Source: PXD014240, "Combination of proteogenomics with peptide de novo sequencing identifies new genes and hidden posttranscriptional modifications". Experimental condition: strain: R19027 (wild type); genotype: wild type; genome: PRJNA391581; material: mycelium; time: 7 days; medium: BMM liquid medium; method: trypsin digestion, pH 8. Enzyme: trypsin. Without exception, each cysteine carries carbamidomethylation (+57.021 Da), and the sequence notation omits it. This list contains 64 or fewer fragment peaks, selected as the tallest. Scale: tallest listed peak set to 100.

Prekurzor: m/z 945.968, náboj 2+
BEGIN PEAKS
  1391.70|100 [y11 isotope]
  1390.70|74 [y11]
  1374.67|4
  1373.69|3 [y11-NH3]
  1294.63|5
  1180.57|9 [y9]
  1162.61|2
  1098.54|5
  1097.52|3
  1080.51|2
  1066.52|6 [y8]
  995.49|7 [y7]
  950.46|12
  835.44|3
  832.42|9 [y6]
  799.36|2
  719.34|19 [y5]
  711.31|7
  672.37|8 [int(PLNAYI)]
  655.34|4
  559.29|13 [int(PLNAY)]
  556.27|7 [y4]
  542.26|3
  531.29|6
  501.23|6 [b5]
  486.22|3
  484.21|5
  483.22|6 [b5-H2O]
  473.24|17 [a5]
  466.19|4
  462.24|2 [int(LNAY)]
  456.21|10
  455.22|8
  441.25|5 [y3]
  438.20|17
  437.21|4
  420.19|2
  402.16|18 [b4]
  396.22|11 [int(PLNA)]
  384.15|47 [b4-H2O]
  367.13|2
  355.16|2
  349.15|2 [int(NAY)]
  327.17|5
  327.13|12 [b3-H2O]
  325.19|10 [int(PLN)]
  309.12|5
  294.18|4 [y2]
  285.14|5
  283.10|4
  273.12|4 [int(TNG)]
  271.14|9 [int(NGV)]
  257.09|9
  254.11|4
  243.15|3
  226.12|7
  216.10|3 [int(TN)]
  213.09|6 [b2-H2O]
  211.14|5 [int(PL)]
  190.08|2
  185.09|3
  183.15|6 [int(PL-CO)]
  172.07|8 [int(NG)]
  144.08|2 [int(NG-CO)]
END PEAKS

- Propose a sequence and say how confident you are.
  ETNGVPLNAYIYDFFK [0.99]

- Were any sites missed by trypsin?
  Count: 0.

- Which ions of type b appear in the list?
  b4 and b5.

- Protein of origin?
  DEAD/DEAH box helicase (SMACR_01134, A0A8S8ZM46), residues 1622 to 1637.